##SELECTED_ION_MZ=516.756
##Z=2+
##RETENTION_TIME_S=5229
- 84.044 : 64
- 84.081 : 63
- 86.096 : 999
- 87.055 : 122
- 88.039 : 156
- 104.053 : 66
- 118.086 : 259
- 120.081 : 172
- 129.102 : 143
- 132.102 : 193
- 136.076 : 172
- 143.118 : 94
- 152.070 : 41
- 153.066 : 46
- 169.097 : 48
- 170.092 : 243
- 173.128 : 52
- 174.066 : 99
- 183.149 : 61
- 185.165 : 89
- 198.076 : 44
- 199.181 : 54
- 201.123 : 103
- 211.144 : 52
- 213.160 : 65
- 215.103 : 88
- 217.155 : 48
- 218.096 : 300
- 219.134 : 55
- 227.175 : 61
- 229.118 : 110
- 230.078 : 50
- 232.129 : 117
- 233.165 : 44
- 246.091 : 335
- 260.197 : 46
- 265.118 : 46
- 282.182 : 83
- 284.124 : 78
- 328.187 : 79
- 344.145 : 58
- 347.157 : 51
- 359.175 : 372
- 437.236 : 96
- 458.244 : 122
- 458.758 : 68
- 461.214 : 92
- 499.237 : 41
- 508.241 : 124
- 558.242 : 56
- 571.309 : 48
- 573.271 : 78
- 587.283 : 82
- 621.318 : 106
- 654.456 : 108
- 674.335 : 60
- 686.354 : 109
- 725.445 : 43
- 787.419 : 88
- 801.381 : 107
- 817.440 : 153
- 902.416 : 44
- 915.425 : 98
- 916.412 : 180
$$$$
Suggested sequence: NMIVDLDNV [near certain]
Modifications: none | Elemental formula: C43H73N11O16S | Monoisotopic mass: 1031.4957 Da | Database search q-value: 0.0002 | Source protein: MICOS complex subunit MIC60 (IMMT, Q16891) | Protein's organism: Homo sapiens | Neutral mass: 1031.497 Da
Fragment ions: 86.096 imm L/I | 87.055 a1 | 88.039 imm D | 104.053 imm M | 118.086 y1 | 185.165 IV-28 internal | 201.123 DL-28 internal | 213.160 IV internal | 215.103 y2-17 | 218.096 a2 | 229.118 DL internal | 230.078 DN internal | 232.129 y2 | 246.091 b2 | 328.187 IVD internal | 344.145 DLD internal | 347.157 y3 | 359.175 b3 | 458.244 b4 | 508.241 p-17(2+) | 558.242 y5-17 | 573.271 b5 | 674.335 y6 | 686.354 b6 | 787.419 y7 | 801.381 b7 | 915.425 b8

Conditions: The sample derives from Homo sapiens. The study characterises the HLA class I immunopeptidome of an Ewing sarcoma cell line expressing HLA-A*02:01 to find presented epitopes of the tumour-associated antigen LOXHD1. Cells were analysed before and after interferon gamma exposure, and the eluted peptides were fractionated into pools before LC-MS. Experimental condition: run type: fraction series; strain: SK-N-MC expressing HLA-A*02:01; material: cells; health: Ewing sarcoma; treatment: interferon gamma; dose: 100 IU/mL; time: 24 h; extract: HLA class I peptides (bb7.2 immunoprecipitation); fraction: 4. Note that the peptides were measured with no protease digestion. Fragmentation was carried out by HCD, with Orbitrap Fusion as the instrument.